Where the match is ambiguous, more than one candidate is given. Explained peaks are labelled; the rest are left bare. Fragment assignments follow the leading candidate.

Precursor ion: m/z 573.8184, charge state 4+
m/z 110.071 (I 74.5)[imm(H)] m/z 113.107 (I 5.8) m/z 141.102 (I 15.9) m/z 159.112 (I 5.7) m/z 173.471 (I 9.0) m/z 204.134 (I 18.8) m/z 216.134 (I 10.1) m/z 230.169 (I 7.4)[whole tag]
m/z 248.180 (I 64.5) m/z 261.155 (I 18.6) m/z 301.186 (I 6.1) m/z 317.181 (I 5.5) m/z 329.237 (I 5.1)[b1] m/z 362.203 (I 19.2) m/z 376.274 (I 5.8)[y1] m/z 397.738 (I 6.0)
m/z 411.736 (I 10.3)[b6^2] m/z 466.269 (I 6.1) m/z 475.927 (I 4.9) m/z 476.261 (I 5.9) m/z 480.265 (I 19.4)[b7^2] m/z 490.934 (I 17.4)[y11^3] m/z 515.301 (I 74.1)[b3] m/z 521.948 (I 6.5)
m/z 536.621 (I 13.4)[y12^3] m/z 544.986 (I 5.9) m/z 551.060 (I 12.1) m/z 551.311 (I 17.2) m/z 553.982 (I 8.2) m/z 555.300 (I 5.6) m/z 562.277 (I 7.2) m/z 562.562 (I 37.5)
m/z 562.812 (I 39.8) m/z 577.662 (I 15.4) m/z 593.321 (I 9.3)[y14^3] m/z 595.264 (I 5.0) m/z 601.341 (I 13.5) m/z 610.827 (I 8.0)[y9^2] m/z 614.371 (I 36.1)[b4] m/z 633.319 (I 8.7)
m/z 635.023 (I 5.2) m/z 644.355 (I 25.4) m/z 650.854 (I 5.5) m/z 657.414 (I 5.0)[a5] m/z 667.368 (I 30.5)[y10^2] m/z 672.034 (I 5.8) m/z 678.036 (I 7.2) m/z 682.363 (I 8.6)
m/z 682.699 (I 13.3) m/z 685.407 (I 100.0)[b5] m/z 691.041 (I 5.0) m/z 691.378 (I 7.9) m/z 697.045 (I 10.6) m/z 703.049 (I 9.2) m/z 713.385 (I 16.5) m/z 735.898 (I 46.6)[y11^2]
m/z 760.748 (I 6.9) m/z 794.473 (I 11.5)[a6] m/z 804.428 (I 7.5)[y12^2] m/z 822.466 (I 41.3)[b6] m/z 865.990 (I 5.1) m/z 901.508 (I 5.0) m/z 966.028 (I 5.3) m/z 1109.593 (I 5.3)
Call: [TMT6plex]-VADVAHHITAWAAE[Carbamidomethyl]TGK[TMT6plex] 60% / anything else 40%

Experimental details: The sample was taken from Thermochaetoides thermophila. Digested with trypsin. MS instrument: Q Exactive Plus | fragmentation: HCD.